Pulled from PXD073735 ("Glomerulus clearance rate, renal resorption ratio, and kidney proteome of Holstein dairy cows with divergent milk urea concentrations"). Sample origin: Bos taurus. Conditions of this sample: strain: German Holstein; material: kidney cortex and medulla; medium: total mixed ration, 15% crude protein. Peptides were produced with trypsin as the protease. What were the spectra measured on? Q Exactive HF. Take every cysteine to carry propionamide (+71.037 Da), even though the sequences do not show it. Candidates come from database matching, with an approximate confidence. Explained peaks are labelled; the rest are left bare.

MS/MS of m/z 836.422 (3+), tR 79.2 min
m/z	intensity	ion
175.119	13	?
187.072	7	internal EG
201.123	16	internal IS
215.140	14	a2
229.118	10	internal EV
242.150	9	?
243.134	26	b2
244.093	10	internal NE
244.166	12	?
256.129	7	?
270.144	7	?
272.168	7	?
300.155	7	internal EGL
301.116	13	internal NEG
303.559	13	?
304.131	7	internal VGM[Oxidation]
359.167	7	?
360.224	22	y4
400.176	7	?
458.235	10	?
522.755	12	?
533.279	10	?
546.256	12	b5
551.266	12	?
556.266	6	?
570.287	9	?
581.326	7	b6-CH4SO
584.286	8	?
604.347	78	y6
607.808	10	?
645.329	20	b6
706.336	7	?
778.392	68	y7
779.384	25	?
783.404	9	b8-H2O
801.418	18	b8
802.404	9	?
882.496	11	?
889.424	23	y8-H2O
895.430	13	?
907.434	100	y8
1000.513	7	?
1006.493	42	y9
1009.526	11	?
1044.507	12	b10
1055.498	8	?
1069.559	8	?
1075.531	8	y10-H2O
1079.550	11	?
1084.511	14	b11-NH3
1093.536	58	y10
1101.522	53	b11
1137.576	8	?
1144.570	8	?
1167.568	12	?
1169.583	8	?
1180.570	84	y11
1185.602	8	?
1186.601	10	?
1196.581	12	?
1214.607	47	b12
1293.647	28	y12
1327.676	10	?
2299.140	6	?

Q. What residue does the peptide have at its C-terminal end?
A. That is lysine (K).

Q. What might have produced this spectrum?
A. LEVGM[Oxidation]VGVNEGLISSVECPFGGVK
Reliability: 0.99
Alternatives: none close

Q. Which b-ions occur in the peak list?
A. b2, b5, b6, b8, b10, b11 and b12.